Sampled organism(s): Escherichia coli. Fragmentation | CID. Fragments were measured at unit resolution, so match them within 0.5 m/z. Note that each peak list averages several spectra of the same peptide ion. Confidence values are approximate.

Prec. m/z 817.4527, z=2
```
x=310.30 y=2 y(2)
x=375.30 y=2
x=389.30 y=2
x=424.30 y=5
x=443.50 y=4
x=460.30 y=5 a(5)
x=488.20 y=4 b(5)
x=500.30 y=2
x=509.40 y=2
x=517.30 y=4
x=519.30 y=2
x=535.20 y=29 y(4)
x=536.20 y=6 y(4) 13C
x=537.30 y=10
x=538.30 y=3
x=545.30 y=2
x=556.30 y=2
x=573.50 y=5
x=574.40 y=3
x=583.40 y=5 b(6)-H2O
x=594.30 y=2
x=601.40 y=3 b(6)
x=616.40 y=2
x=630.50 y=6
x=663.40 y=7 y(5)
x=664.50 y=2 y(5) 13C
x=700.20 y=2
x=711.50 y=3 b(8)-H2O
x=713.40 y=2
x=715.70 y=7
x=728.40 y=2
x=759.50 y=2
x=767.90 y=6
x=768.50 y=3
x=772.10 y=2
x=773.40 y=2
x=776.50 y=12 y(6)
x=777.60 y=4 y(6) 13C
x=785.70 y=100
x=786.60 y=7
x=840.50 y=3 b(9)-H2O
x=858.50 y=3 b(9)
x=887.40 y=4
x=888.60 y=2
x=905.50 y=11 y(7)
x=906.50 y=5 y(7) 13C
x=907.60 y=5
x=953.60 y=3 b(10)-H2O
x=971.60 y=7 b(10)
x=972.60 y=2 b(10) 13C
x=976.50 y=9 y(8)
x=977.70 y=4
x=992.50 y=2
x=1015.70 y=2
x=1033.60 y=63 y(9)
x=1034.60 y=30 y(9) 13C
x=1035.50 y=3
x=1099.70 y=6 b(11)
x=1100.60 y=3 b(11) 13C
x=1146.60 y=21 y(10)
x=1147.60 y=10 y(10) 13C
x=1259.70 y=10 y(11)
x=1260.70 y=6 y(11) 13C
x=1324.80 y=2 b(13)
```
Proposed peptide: GM(ox)GLLIGAELKPQYK (confidence 0.99)
Mods: oxidation on M2
Molecular formula: C74H124N18O21S
Protein match: Acetylornithine/succinyldiaminopimelate aminotransferase (argD, P18335)